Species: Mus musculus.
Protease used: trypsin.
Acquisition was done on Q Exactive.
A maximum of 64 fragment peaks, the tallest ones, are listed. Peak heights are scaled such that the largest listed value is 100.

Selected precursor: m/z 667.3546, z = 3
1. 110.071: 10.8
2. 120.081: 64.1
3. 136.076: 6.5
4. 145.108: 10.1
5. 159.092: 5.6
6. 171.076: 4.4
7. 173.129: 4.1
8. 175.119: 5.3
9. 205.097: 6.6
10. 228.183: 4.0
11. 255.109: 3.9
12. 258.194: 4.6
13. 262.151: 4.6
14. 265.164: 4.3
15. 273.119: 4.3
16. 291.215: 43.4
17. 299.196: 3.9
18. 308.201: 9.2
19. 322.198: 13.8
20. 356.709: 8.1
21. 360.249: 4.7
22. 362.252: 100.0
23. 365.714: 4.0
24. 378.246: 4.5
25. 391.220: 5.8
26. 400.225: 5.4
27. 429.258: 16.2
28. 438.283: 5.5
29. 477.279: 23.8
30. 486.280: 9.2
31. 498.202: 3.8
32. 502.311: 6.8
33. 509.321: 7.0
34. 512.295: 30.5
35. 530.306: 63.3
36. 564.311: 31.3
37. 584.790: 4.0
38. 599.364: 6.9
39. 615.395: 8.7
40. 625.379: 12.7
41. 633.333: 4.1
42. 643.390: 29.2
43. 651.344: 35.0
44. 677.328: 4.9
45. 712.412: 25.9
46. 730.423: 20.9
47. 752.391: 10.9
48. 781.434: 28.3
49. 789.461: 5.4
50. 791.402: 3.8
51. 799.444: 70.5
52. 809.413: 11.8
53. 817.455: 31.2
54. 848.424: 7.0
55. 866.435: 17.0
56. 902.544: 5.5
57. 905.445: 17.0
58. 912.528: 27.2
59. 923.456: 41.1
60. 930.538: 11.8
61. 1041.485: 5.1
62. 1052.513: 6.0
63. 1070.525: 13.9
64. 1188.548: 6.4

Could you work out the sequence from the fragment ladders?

The neutral mass is 1999.042 Da for the 3+ precursor at m/z 667.3546.

y-ion ladder, read starting at the C-terminus, from H2O plus a proton (19.018):
y1 291.215: +272.197 = K(+144.10)
y2 362.252: +71.037 = A
y3 477.279: +115.027 = D
y4 564.311: +87.032 = S
y5 651.344: +87.033 = S
y6 752.391: +101.047 = T
y7 809.413: +57.022 = G
y8 866.435: +57.022 = G
y9 923.456: +57.021 = G
y10 1070.525: +147.069 = F
Subtracting the last y ion from MH+: 929.52 = a gap of unknown composition

b series | from N-terminus | start H+ (1.007):
b1 258.194: +257.187 = L/I with the terminal +144.10
b3 429.258: +171.064 = maybe G + N; order not shown
b4 530.306: +101.048 = T
b5 643.390: +113.084 = L/I
b6 730.423: +87.033 = S
b7 817.455: +87.032 = S
b8 930.538: +113.083 = L/I

What the steps support is [+144.1021]-L{171.064}TLSSLFGGGTSSDAK[+144.1021]; they leave the rest open. L stands for leucine or isoleucine, which have the same mass.

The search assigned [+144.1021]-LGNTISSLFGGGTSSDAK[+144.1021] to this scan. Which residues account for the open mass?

The gap of 171.064 is GN, calculated 171.064.
Its calculated mass is 1999.047 Da, and the precursor gives 1999.042.

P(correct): 99%
Ion assignments:
ion	m/z
y1	291.215
y2	362.252
y3	477.279
y4	564.311
y5	651.344
y6	752.391
y7	809.413
y8	866.435
y9	923.456
y10	1070.525
b1	258.194
b3	429.258
b4	530.306
b5	643.390
b6	730.423
b7	817.455
b8	930.538
y5-H2O	633.333
y7-H2O	791.402
y8-H2O	848.424
y9-H2O	905.445
y10-H2O	1052.513
b4-H2O	512.295
b5-H2O	625.379
b6-H2O	712.412
b7-H2O	799.444
b8-H2O	912.528
a4	502.311
a5	615.395
a7	789.461
a8	902.544
FG internal	205.097
GNT-H2O internal	255.109
GNT internal	273.119
immonium F	120.081
intact tag	145.108